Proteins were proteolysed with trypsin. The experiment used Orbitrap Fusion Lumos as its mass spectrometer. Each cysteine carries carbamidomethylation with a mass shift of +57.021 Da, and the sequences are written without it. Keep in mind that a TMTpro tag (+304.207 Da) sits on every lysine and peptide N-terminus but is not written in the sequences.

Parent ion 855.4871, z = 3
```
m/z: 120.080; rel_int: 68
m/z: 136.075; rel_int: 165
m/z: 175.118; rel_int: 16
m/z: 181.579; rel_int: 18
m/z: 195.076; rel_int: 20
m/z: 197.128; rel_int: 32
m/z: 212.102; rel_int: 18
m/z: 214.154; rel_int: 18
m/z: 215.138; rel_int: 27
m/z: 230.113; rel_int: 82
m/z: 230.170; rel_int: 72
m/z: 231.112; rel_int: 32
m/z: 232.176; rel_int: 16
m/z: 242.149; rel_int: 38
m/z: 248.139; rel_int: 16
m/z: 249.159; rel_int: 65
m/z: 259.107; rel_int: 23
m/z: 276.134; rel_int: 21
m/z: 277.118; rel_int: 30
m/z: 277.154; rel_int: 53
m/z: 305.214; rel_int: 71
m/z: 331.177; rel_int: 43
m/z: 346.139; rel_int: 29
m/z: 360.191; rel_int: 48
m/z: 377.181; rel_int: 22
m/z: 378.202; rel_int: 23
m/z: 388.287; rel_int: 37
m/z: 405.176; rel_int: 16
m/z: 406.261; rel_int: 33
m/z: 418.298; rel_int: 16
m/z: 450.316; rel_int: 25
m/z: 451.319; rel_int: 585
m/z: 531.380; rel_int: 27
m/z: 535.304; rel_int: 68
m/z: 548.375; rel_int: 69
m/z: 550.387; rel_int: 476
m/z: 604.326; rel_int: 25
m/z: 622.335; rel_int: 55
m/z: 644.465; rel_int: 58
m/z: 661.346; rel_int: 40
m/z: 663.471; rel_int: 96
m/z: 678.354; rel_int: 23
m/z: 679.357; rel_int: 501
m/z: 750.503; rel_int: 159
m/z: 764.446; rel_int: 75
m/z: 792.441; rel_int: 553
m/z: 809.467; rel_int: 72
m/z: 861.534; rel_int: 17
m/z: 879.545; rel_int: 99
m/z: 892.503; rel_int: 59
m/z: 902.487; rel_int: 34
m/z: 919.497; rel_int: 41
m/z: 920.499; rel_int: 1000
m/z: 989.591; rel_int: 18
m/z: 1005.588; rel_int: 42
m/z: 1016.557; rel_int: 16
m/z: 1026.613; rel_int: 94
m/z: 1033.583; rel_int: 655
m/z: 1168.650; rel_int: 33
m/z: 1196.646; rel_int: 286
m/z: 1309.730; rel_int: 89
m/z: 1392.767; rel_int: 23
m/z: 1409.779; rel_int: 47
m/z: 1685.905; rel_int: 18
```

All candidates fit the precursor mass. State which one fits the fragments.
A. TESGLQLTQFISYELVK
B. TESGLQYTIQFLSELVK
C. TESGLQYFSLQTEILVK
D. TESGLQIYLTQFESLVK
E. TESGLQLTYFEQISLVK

Candidate D: TESGLQIYLTQFESLVK. Matched ions (b and y): 11 for A, 11 for B, 9 for C, 16 for D and 11 for E.

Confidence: almost certain, 99%
Peak identities:
451.319  y1
550.387  y2
663.471  y3
750.503  y4
879.545  y5
1026.613  y6
406.261  b1
535.304  b2
622.335  b3
679.357  b4
792.441  b5
920.499  b6
1033.583  b7
1196.646  b8
1309.730  b9
1685.905  b12
861.534  y5-H2O
604.326  b3-H2O
661.346  b4-H2O
902.487  b6-H2O
1016.557  b7-NH3
1392.767  b10-H2O
764.446  a5
892.503  a6
1005.588  a7
1168.650  a8
197.128  internal LT-H2O
212.102  internal TQ-H2O
214.154  internal LQ-CO
215.138  internal LT
230.113  internal TQ
242.149  internal LQ
248.139  internal QF-CO
249.159  internal IY-CO
259.107  internal FE-H2O
276.134  internal QF
277.118  internal FE
277.154  internal IY
360.191  internal YLT-H2O
377.181  internal TQF
378.202  internal YLT
405.176  internal QFE
120.080  immonium F
136.075  immonium Y
305.214  whole tag